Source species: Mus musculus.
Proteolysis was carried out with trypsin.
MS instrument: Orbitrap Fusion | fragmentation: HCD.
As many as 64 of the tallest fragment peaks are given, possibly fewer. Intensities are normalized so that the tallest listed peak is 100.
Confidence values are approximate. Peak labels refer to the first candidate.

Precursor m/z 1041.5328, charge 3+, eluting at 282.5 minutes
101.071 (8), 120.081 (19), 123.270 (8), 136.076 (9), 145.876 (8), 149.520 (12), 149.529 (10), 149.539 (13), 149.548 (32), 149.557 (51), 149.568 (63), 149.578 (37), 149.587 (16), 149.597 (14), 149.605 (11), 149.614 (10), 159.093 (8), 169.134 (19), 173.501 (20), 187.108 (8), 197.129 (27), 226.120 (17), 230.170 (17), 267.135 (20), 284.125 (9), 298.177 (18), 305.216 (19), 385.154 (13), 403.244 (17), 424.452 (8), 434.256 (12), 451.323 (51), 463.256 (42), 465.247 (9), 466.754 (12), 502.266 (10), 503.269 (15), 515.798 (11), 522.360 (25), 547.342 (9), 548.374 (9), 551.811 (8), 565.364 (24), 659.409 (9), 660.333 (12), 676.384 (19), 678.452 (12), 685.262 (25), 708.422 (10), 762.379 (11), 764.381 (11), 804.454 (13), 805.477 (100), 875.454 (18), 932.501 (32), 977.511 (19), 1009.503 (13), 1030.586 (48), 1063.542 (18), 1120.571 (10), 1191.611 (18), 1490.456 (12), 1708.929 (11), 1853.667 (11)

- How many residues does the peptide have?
  Its length is 22 residues.

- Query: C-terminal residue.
  Lysine (K)

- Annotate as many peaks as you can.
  {"immonium Q": 101.07, "int PGE": 284.13, "cleaved tag": 305.22, "y_5++": 403.24, "b_1": 434.26, "y_1": 451.32, "y_7++": 515.80, "y_2": 522.36, "b_2": 547.34, "b_3": 676.38, "y_4": 708.42, "b_4": 804.45, "y_5": 805.48, "b_5": 932.50, "y_7": 1030.59, "b_6": 1063.54, "b_7": 1191.61}

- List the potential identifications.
  [+304.2071]-ELEQQMQQILDDTSEPQPGEAK[+304.2071], probability 99%

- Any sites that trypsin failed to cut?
  None present.